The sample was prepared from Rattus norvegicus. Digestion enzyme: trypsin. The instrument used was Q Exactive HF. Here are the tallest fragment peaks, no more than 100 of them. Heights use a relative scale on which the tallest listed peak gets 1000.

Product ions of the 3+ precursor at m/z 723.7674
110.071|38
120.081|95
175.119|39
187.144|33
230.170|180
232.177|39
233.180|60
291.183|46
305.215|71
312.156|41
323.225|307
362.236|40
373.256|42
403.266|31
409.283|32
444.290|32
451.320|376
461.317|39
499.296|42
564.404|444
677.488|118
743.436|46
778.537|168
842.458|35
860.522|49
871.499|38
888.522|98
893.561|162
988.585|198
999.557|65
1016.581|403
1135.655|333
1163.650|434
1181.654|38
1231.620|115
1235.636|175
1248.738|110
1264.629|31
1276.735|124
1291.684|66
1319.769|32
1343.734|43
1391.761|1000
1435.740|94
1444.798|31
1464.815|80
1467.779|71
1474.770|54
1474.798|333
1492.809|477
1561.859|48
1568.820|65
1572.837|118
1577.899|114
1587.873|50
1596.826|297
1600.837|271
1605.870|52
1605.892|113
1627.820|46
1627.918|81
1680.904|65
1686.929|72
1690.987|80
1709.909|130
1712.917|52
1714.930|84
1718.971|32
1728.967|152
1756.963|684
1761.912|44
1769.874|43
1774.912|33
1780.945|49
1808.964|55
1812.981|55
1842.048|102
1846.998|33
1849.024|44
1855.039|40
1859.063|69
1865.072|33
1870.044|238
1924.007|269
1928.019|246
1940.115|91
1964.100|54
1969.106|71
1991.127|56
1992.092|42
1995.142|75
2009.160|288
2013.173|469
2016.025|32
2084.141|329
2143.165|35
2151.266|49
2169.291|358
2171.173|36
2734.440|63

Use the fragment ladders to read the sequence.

Precursor neutral mass is 2168.280 Da (m/z 723.7674, charge state 3+).

y-ion series, C-terminus onward, starting at 19.018 (water plus a proton):
y1 451.320: +432.302 = K(+304.21)
y2 564.404: +113.084 = L/I
y3 677.488: +113.084 = L/I
y4 778.537: +101.049 = T
y5 893.561: +115.024 = D
MH+ exceeds the last y ion by 1275.73, corresponding to residues not identified by this step

b fragments, read from the N-terminus, starting with one proton (1.007):
b1 461.317: +460.310 = R with the terminal +304.21
b ion 888.522: +427.205 = residues not identified by this step
b ion 1016.581: +128.059 = Q
b ion 1163.650: +147.069 = F
b ion 1276.735: +113.085 = L/I
b ion 1391.761: +115.026 = D
b ion 1492.809: +101.048 = T
b ion 1605.892: +113.083 = L/I
b ion 1718.971: +113.079 = L/I
End of the b ladder to MH+ - H2O: 432.31 = K(+304.21)

Combined: (tmtpro)-R<gap 427.205>QFLDTLLK(tmtpro). These steps give only the mass of each gap. Any L could be I.

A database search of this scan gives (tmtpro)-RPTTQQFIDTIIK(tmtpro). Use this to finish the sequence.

427.205: PTTQ, 427.207 by calculation
Total: 2168.281 Da calculated, 2168.280 Da from the precursor.

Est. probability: 99%
Interpreted peaks:
  1391.76 b9
  1492.81 b10
  564.40 y2
  1163.65 b7
  1016.58 b6
  451.32 y1
  2169.29 precursor
  1474.80 b10-H2O
  1135.66 a7
  988.59 a6
  778.54 y4
  893.56 y5
  1276.74 b8
  677.49 y3
  1577.90 a11
  1605.89 b11
  1248.74 a8
  888.52 b5
  120.08 imm. F
  1690.99 a12
  1464.82 a10
  305.22 tag ion
  999.56 b6-NH3
  1587.87 b11-H2O
  860.52 a5
  743.44 b4-NH3
  461.32 b1
  871.50 b5-NH3
  1718.97 b12